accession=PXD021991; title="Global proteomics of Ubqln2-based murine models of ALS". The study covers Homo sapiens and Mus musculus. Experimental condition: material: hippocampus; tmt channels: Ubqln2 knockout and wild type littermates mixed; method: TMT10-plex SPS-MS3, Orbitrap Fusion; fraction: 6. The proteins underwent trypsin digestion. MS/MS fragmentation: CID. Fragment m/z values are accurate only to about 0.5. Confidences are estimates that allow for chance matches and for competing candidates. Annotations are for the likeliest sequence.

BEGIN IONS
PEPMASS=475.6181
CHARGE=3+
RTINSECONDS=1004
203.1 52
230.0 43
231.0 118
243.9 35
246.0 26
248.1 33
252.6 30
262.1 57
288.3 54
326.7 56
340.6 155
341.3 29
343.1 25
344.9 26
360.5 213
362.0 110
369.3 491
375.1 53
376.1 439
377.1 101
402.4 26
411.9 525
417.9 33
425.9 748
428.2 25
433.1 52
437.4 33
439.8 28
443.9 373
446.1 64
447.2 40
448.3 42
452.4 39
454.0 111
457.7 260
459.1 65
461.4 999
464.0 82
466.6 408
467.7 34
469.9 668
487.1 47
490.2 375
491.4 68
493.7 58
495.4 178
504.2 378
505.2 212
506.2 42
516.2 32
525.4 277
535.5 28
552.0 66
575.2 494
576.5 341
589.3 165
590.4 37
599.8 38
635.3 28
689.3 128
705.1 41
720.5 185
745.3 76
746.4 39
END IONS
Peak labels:
376.1 → y(1)
504.2 → y(2)
575.2 → y(3)
745.3 → y(5)
437.4 → y(6)(2+)
495.4 → b(2)
340.6 → b(4)(2+)
369.3 → b(5)(2+)
425.9 → b(6)(2+)
461.4 → b(7)(2+)
525.4 → b(8)(2+)
469.9 → precursor-H2O(3+)
377.1 → y(1) iso1
746.4 → y(5) iso1
Top hit: [TMT6plex]-QHGQGLAQK[TMT6plex]
P(correct): 0.99
PTMs: a TMT 6/10/11-plex tag on the N-terminus and a TMT 6/10/11-plex tag on K9
Chemical formula: C56[13C]8H107N17[15N]2O17
Precursor error: +1.6 ppm
Neutral mass: 1423.832 Da